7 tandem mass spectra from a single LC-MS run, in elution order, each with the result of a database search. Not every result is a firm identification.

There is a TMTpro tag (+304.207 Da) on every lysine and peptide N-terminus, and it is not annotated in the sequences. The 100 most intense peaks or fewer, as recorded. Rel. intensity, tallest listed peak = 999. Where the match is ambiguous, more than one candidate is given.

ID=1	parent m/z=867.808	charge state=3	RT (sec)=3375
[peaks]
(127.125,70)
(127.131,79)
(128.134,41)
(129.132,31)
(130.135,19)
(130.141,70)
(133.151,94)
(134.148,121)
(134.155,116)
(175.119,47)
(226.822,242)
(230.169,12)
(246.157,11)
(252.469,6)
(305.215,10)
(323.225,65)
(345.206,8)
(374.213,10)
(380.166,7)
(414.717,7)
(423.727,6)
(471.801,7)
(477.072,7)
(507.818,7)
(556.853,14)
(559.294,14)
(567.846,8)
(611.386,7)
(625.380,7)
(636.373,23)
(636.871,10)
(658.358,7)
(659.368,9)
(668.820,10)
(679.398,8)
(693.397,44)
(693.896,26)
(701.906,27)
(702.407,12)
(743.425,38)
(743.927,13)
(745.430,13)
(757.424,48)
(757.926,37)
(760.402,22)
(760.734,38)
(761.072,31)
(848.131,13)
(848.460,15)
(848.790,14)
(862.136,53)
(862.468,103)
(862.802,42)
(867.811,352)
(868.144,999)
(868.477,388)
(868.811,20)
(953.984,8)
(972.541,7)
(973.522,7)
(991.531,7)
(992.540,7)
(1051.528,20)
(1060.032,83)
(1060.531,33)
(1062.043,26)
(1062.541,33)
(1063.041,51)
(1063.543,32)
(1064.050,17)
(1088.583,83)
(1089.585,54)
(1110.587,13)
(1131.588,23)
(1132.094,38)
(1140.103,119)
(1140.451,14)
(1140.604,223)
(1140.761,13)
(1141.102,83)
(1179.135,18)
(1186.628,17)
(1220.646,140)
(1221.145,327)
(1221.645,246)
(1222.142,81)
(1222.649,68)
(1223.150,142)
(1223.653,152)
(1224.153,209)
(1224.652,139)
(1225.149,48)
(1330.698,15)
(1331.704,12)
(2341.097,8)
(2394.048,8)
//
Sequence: unidentified
Precursor neutral mass: 2600.402 Da

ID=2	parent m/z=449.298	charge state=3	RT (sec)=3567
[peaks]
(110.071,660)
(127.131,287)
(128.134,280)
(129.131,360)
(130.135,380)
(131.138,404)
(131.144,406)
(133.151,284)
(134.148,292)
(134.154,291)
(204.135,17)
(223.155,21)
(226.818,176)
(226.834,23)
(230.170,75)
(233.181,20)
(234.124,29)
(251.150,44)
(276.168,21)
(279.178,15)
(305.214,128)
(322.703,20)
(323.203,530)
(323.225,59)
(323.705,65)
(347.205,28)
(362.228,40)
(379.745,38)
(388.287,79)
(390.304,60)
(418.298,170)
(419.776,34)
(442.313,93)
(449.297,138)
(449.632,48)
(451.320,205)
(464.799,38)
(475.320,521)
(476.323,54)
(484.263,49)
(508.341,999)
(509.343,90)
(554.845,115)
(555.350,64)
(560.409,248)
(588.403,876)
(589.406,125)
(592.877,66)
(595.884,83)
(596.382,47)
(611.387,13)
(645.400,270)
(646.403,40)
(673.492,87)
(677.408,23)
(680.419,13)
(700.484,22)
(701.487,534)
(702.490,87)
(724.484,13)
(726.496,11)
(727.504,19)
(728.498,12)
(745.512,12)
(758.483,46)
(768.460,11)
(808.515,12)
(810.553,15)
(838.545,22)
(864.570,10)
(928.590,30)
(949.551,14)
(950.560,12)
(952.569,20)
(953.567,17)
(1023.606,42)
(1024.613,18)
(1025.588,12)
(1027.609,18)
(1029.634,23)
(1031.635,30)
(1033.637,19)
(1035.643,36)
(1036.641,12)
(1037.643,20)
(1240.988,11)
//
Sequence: IGLLHGK
ID confidence: 90%
Close rivals: none
PTMs: only the fixed ones | Intensity explained: 85% | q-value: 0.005 | Precursor neutral mass: 1344.872 Da
Labelled peaks: H immonium = 110.071 | reporter = 127.131 | reporter = 128.134 | reporter = 129.131 | reporter = 130.135 | reporter = 131.138 | reporter = 131.144 | reporter = 133.151 | reporter = 134.148 | reporter = 134.154 | int(LH-CO) = 223.155 | int(LH) = 251.150 | intact tag = 305.214 | y3++ = 323.203 | y3++ isotope = 323.705 | y4++ = 379.745 | a1 = 390.304 | b1 = 418.298 | b5++ = 419.776 | precursor+++ = 449.297 | precursor+++ isotope = 449.632 | y1 = 451.320 | y6++ = 464.799 | b2 = 475.320 | b2 isotope = 476.323 | y2 = 508.341 | y2 isotope = 509.343 | a3 = 560.409 | b3 = 588.403 | b3 isotope = 589.406 | y3 = 645.400 | y3 isotope = 646.403 | a4 = 673.492 | b4 = 701.487 | b4 isotope = 702.490 | y4 = 758.483 | a5 = 810.553 | b5 = 838.545 | y6 = 928.590

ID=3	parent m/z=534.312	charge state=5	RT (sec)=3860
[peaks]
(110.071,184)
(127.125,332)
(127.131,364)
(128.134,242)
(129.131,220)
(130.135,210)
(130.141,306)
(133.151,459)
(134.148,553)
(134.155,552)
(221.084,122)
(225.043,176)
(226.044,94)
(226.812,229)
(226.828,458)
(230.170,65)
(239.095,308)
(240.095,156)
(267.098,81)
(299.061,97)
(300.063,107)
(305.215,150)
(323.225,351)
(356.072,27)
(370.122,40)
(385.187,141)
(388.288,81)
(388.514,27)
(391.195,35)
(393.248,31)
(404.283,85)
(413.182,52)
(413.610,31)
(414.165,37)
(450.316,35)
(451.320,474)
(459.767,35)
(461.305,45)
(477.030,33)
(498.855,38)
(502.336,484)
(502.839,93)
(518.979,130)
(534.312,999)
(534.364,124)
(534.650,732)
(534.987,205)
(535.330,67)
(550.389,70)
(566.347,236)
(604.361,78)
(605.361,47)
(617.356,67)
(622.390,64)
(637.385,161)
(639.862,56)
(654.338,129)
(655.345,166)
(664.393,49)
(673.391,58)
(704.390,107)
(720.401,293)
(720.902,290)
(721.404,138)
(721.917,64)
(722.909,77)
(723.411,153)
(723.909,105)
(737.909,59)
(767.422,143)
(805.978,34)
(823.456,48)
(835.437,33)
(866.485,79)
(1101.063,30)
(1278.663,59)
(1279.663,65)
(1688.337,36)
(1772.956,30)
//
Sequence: no confident match
Precursor neutral mass: 2666.524 Da

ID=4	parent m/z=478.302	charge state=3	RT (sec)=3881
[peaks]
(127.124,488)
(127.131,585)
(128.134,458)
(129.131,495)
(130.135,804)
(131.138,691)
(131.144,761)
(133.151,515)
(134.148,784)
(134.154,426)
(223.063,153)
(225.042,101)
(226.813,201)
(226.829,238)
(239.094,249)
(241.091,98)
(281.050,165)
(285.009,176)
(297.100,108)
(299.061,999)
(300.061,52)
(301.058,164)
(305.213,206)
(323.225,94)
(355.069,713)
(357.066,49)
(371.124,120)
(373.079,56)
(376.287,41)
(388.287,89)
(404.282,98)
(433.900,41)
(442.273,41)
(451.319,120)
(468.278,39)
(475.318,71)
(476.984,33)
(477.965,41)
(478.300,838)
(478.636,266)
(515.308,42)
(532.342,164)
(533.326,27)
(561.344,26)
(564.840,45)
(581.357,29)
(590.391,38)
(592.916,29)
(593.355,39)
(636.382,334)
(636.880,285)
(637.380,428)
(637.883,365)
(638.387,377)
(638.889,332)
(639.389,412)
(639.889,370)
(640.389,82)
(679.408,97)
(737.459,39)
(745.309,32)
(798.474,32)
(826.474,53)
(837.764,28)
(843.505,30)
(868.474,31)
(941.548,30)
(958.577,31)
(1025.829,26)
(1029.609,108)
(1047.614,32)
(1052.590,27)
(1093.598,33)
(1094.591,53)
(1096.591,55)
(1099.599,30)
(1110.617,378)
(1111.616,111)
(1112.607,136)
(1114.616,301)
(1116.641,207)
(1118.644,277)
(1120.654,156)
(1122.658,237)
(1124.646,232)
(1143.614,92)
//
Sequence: VAGFFKR
ID confidence: 80%
Close rivals: none
Precursor neutral mass: 1431.884 Da
Labelled peaks: reporter = 127.124 | reporter = 127.131 | reporter = 128.134 | reporter = 129.131 | reporter = 130.135 | reporter = 131.138 | reporter = 131.144 | reporter = 133.151 | reporter = 134.148 | reporter = 134.154 | intact tag = 305.213 | a1 = 376.287 | b1 = 404.282 | b2 = 475.318 | precursor+++ = 478.300 | precursor+++ isotope = 478.636 | y6++ = 515.308 | b3 = 532.342 | y2-NH3 = 590.391 | b4 = 679.408 | y3-NH3 = 737.459 | b5 = 826.474 | y5-NH3 = 941.548 | y5 = 958.577 | y6 = 1029.609

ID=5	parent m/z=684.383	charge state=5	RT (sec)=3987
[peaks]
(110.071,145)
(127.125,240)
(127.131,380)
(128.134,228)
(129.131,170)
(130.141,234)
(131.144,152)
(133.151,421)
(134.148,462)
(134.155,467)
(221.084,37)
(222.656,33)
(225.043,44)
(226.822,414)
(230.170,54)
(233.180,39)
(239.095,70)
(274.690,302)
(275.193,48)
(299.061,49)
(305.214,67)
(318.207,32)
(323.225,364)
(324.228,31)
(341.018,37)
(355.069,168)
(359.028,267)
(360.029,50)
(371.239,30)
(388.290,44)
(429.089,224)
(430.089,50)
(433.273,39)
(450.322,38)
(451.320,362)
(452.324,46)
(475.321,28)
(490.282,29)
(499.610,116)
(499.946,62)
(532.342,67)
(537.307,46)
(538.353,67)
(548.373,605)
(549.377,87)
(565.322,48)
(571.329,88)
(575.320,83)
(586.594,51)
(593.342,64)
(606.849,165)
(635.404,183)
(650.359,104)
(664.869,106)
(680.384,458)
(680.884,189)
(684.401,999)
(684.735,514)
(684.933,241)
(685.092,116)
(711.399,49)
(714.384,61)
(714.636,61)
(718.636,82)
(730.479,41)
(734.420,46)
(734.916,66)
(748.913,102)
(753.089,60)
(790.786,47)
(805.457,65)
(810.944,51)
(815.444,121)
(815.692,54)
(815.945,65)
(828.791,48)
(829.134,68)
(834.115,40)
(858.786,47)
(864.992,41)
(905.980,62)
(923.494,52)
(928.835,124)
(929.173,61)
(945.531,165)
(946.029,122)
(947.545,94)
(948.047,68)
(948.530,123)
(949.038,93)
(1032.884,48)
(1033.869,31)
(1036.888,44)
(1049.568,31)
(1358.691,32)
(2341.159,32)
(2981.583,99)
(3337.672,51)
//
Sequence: none found
Precursor neutral mass: 3416.879 Da

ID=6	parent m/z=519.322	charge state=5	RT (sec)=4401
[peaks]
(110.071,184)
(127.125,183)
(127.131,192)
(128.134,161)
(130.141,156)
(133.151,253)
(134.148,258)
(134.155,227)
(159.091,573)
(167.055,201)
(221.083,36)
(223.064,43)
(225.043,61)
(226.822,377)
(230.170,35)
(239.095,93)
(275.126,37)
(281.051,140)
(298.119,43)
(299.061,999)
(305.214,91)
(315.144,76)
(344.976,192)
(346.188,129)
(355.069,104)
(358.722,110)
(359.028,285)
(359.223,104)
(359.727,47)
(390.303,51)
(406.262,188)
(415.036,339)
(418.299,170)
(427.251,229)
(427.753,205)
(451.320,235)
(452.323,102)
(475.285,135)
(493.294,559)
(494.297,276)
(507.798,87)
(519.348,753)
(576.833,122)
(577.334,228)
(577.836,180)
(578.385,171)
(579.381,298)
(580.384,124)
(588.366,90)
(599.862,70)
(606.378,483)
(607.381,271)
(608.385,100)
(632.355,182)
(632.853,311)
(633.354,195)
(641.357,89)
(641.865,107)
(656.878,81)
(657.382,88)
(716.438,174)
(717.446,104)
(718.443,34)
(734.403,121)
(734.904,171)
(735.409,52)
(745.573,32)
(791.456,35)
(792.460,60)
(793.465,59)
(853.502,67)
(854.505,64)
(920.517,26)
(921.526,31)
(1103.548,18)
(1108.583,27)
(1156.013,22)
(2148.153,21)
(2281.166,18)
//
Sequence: not identified
Precursor neutral mass: 2591.574 Da
Part of the spectrum fits: TSIWQWIHHQK/4 at m/z 518.80, with y1 = 451.320 | b2 = 493.294 | y2 = 579.381 | b3 = 606.378 | y3 = 716.438 | b4 = 792.460 | y4 = 853.502 | b5 = 920.517

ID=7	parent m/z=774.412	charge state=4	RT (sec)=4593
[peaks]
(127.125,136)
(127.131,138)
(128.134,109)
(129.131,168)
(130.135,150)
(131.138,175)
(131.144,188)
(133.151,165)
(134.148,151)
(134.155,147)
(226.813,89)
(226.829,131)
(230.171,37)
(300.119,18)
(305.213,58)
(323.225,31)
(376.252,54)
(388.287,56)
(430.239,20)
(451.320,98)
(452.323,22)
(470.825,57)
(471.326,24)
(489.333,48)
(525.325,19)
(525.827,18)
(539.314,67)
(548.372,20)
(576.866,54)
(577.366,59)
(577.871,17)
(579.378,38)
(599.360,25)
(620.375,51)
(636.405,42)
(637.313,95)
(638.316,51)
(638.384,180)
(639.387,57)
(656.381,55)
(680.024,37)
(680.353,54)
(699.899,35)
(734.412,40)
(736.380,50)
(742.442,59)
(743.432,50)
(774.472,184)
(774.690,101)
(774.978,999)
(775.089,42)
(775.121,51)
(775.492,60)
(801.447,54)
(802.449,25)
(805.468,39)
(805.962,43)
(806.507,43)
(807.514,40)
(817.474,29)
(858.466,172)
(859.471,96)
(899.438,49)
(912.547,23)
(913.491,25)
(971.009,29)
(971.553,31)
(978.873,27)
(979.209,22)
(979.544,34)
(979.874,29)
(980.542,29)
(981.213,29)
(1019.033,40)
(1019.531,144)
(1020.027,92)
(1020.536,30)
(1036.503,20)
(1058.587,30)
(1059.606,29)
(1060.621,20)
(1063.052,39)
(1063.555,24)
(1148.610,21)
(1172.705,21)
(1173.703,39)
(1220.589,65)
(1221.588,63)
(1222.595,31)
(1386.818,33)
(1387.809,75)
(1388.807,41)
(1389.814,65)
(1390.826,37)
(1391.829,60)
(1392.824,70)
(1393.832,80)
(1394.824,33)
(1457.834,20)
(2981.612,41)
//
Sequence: FSVYGLSPDATKPSHYVPAYMR
ID confidence: 99%
Close rivals: none
PTMs: only the fixed ones | Intensity explained: 41% | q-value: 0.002 | Precursor neutral mass: 3093.619 Da
Labelled peaks: reporter = 127.125 | reporter = 127.131 | reporter = 128.134 | reporter = 129.131 | reporter = 130.135 | reporter = 131.138 | reporter = 131.144 | reporter = 133.151 | reporter = 134.148 | reporter = 134.155 | int(SPD) = 300.119 | intact tag = 305.213 | b2 = 539.314 | b3-H2O = 620.375 | y5 = 637.313 | y5 isotope = 638.316 | b3 = 638.384 | b3 isotope = 639.387 | y6 = 736.380 | b4 = 801.447 | b4 isotope = 802.449 | int(PDATK) = 817.474 | b5 = 858.466 | b5 isotope = 859.471 | y7 = 899.438 | b6 = 971.553 | y15++ = 1019.033 | y8 = 1036.503 | b7 = 1058.587 | y10 = 1220.589 | y10 isotope = 1221.588 | y10 2nd isotope = 1222.595
Likely co-fragmented peptide: ALFAVYQK/2 at m/z 774.47, with y1 = 451.320 | b2 = 489.333 | y2 = 579.378 | b3 = 636.405 | y3 = 742.442 | b5 = 806.507 | y5 = 912.547 | y7 = 1172.705

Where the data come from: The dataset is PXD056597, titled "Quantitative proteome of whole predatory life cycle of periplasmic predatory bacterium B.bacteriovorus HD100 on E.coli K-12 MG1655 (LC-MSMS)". The biological material was derived from Bdellovibrio bacteriovorus HD100. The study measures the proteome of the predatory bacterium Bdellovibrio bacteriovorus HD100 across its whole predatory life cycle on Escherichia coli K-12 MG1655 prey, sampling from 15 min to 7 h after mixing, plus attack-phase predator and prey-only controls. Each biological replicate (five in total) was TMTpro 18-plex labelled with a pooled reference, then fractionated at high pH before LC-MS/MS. Digest: trypsin. The mass spectrometer used for acquisition was Orbitrap Fusion Lumos.